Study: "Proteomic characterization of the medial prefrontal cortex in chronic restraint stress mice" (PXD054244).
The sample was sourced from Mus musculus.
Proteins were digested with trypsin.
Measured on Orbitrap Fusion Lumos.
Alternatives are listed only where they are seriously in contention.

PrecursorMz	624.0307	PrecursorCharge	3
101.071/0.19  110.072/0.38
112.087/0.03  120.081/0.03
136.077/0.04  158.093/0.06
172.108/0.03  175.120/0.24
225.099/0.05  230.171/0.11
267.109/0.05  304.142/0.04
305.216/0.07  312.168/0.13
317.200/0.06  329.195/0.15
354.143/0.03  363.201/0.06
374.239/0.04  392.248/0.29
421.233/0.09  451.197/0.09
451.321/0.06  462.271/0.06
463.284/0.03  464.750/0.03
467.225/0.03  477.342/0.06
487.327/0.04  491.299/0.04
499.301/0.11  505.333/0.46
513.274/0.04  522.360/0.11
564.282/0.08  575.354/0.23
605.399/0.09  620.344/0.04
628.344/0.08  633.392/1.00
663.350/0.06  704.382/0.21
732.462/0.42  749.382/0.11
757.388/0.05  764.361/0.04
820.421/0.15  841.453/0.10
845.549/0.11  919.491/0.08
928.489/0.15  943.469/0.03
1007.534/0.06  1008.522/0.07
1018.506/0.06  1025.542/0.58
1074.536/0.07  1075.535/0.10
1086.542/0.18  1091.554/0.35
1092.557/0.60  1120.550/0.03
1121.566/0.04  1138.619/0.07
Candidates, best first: {"(tmtpro)-SIQVLPSHELVSTR": 0.99}
Chemical formula: C76[13C]7H141N21[15N]2O25
Calculated mass: 1869.0645 Da
Precursor error: +3.1 ppm
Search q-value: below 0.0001
From protein: 1-phosphatidylinositol 3-phosphate 5-kinase (Pikfyve, Q9Z1T6)
Residues: 1123-1136
Measured neutral mass: 1869.070 Da
Order taken from the database: H8-E9, S12-T13
Peak annotations: immonium Q = 101.071, immonium H = 110.072, immonium R-NH3 = 112.087, y1-NH3 = 158.093, y1 = 175.120, internal SH = 225.099, internal HE = 267.109, cleaved tag = 305.216, internal SHE = 354.143, y3 = 363.201, b1 = 392.248, y7^2 = 421.233, internal PSHE = 451.197, y4 = 462.271, y8^2 = 464.750, internal SHEL = 467.225, a2 = 477.342, b2-H2O = 487.327, b2 = 505.333, y9^2 = 513.274, internal PSHEL = 564.282, y5 = 575.354, a3 = 605.399, b3 = 633.392, internal PSHELV = 663.350, b4 = 732.462, y7 = 841.453, b5 = 845.549, y8 = 928.489, y9-H2O = 1007.534, y9-NH3 = 1008.522, y9 = 1025.542, y10 = 1138.619